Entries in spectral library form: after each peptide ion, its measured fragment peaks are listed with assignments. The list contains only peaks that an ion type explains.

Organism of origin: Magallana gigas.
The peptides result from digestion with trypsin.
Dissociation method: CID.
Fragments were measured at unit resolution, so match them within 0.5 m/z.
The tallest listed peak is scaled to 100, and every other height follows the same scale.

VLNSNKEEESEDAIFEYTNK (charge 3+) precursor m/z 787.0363
525.31 → 20 y(4) / 621.47 → 9 b(11)-H2O++ / 654.35 → 19 y(5) / 655.33 → 9 y(5) isotope / 687.72 → 34 b(12)++ / 714.53 → 21 b(13)-H2O++ or y(12)-H2O++ / 723.53 → 100 y(12)++ or b(13)++ / 771.07 → 53 b(14)-H2O++ / 801.37 → 80 y(6) / 802.37 → 36 y(6) isotope
853.61 → 28 b(15)++ / 914.44 → 22 y(7) or b(8) / 918.11 → 46 b(16)++ / 999.57 → 28 b(17)++ / 1050.18 → 39 b(18)++ / 1074.21 → 13 y(18)++ / 1107.20 → 11 b(19)++
Match confidence: 99%

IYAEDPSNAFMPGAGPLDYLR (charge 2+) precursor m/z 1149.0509
833.49 → 12 y(7) / 834.43 → 6 y(7) isotope / 853.74 → 8 y(16)++ / 975.61 → 13 y(18)++ / 1058.56 → 100 y(10) / 1059.56 → 52 y(10) isotope / 1091.49 → 6 b(10)-NH3 / 1108.50 → 15 b(10) / 1109.57 → 6 b(10) isotope / 1189.62 → 23 y(11)
1190.60 → 11 y(11) isotope / 1221.54 → 4 b(11)-H2O / 1222.51 → 9 b(11)-NH3 / 1223.60 → 5 b(11)-NH3 isotope / 1239.54 → 36 b(11) / 1240.53 → 19 b(11) isotope / 1336.66 → 11 y(12) / 1337.73 → 9 y(12) isotope / 1407.74 → 4 y(13) / 1447.76 → 5 b(14)-NH3
1464.64 → 6 b(14) / 1705.92 → 8 y(16) / 1706.82 → 8 y(16) isotope
Match confidence: 99%

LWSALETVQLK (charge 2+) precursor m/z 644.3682
300.26 → 18 b(2) / 487.31 → 13 y(4) / 571.21 → 15 b(5) / 635.18 → 100 prec-H2O++ / 700.45 → 10 b(6) or y(6)-NH3 / 717.38 → 31 y(6) / 783.47 → 10 b(7)-H2O / 830.50 → 16 y(7) / 901.51 → 11 y(8) / 988.43 → 62 y(9)
989.46 → 11 y(9) isotope
Match confidence: 99%